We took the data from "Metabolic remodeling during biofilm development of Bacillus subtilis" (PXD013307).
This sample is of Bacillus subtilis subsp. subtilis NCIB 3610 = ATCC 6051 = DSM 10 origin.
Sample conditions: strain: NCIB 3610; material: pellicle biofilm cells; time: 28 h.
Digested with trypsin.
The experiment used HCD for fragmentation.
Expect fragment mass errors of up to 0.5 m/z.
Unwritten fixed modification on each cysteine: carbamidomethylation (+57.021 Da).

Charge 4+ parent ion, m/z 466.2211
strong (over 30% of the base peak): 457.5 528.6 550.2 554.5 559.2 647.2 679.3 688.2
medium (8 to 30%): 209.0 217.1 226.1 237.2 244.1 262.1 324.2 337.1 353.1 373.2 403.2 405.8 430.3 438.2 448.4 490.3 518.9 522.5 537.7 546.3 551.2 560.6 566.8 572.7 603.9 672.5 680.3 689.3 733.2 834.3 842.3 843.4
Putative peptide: FNQEHVAGHYEFLDR
Estimated confidence: near certain
Mods: none; Molecular formula: C84H116N24O25; Precursor error: +0.5 ppm; Share of listed intensity explained: 32%; Bonds covered: 10 of 14; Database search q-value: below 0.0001; Species: Bacillus subtilis; Measured neutral mass: 1860.855 Da; Stretches of unproven order: F1-N2, Q3-E4, L13-R15
Fragment ions:
403.2 → y3
550.2 → y4
679.3 → y5
842.3 → y6
490.3 → y7(2+)
518.9 → y8(2+)
554.5 → y9(2+)
603.9 → y10(2+)
672.5 → y11(2+)
262.1 → b2
551.2 → y4 isotope
680.3 → y5 isotope
843.4 → y6 isotope